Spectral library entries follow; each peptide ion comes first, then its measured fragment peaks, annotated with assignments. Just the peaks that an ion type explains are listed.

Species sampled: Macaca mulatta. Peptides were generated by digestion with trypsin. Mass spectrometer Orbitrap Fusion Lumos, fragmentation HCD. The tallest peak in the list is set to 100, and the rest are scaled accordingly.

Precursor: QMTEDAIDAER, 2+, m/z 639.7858
175.119   18% "y1",
203.102   6% "int(TE-CO)",
213.086   5% "int(TE-H2O)",
231.097   11% "int(TE)",
232.111   20% "a2",
242.095   16% "b2-H2O",
243.080   9% "b2-NH3",
260.106   13% "b2",
287.135   7% "y2-NH3",
343.143   4% "b3-H2O",
344.127   18% "b3-NH3",
346.125   15% "int(TED)",
375.199   34% "y3",
417.161   6% "int(TEDA)",
472.187   5% "b4-H2O",
473.173   4% "b4-NH3",
490.225   46% "y4",
587.210   10% "b5-H2O",
588.198   14% "b5-NH3",
603.311   26% "y5",
630.780   89% "precursor-H2O^2",
658.244   6% "b6-H2O",
659.229   5% "b6-NH3",
674.347   55% "y6",
771.362   5% "y7-H2O",
789.376   66% "y7",
886.357   6% "b8-H2O",
900.403   13% "y8-H2O",
918.416   34% "y8",
1019.464   100% "y9",
1150.510   10% "y10"
Assignment confidence: secure, 99%

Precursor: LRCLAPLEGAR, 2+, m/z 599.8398
158.092   11% "y1-NH3",
175.119   52% "y1",
253.165   50% "b2-NH3",
270.193   25% "b2",
286.151   16% "y3-NH3",
303.178   58% "y3",
327.692   7% "b6^2",
356.175   18% "b3-NH3",
469.257   7% "b4-NH3",
477.264   7% "b9^2",
534.788   10% "y10-NH3^2",
540.294   8% "b5-NH3",
557.321   27% "b5",
590.836   34% "precursor-H2O^2",
625.330   8% "y6-NH3",
642.358   62% "y6",
713.394   29% "y7",
767.457   23% "b7",
826.480   19% "y8",
868.507   16% "a8",
896.501   72% "b8",
929.487   100% "y9",
953.527   17% "b9",
996.563   21% "a10",
1024.559   32% "b10",
1068.561   11% "y10-NH3"
Assignment confidence: secure, 99%

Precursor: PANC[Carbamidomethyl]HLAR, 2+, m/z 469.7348
110.071   17% "imm H",
133.044   3% "imm C(cam)",
141.102   54% "a2",
169.097   38% "b2",
175.119   25% "y1",
186.088   4% "int(AN)",
246.157   22% "y2",
248.653   4% "y4^2",
283.140   15% "b3",
328.669   6% "y5^2",
359.242   25% "y3",
377.178   7% "y6-NH3^2",
385.691   19% "y6^2",
412.140   4% "int(NC[Carbamidomethyl]H)",
412.700   3% "y7-NH3^2",
415.175   4% "a4",
421.210   31% "y7^2",
443.170   5% "b4",
461.224   14% "precursor-NH3^2",
496.301   34% "y4",
552.235   5% "a5",
580.231   6% "b5",
639.309   3% "y5-NH3",
656.331   38% "y5",
665.317   3% "a6",
693.314   7% "b6",
753.342   10% "y6-NH3",
764.351   4% "b7",
770.374   100% "y6",
824.386   10% "y7-NH3",
841.411   91% "y7"
Assignment confidence: secure, 99%

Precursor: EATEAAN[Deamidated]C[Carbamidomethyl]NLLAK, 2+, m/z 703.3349
129.101   14% "y1-H2O",
130.086   7% "y1-NH3",
147.112   14% "y1",
173.091   23% "a2",
183.075   20% "b2-H2O",
201.086   25% "b2",
203.102   16% "int(TE-CO)",
213.086   12% "int(TE-H2O)",
218.149   26% "y2",
231.097   35% "int(TE)",
272.125   6% "int(EAA)",
284.124   41% "b3-H2O",
302.134   40% "b3",
331.234   23% "y3",
373.173   7% "int(ATEA)",
390.107   5% "int(N[Deamidated]C[Carbamidomethyl]N)",
413.165   21% "b4-H2O",
417.211   4% "y7^2",
431.176   6% "b4",
444.319   7% "y4",
474.218   4% "a5",
484.204   18% "b5-H2O",
502.211   8% "b5",
555.244   7% "b6-H2O",
558.362   12% "y5",
573.251   5% "b6",
718.393   28% "y6",
816.405   4% "y7-NH3",
833.421   96% "y7",
904.459   100% "y8",
975.497   79% "y9",
1086.524   6% "y10-H2O",
1104.540   30% "y10",
1205.584   16% "y11"
Assignment confidence: secure, 99%